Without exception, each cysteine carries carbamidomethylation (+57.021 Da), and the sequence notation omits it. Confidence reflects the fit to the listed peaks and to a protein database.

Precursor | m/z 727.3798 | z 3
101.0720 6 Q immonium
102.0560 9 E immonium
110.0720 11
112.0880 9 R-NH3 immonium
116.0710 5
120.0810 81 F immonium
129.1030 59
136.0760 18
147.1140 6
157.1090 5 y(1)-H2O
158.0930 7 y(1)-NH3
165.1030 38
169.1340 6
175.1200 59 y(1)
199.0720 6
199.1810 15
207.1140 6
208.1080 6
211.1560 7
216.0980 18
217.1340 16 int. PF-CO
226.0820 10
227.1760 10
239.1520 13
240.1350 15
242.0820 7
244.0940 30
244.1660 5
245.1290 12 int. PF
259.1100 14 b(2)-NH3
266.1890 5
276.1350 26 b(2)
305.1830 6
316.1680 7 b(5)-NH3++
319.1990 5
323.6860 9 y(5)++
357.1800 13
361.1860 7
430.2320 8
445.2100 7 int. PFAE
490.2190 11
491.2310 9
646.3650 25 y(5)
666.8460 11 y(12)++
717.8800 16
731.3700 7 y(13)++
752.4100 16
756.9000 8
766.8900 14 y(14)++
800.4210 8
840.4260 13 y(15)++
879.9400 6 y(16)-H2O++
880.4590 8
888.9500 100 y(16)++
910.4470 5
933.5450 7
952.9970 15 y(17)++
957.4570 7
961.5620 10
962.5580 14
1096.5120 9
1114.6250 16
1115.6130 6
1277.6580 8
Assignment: FQKPFAESTAQAIDSEVRR 90%
Formula: C95H150N28O31 | Calculated monoisotopic mass: 2179.1022 Da | Precursor error: +7.1 ppm | Explained intensity: 48% | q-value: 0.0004 | Protein match: Matrix AAA protease MAP-1 (map-1, Q7RVQ0) | Protein positions: 806-824

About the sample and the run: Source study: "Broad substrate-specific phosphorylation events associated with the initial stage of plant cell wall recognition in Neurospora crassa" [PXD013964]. The specimen is from Neurospora crassa. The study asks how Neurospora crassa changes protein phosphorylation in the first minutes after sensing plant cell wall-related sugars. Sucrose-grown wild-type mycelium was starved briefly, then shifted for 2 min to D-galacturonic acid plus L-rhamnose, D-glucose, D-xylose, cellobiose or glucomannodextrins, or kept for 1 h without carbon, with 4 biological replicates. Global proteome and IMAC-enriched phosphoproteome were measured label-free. Sample details: strain: FGSC 2489; genotype: wild type; medium: Vogel's salts, pre-grown on 2% sucrose; treatment: cellobiose; dose: 0.5%; time: 2 minute. Digest: trypsin. Note that the instrument was Q Exactive.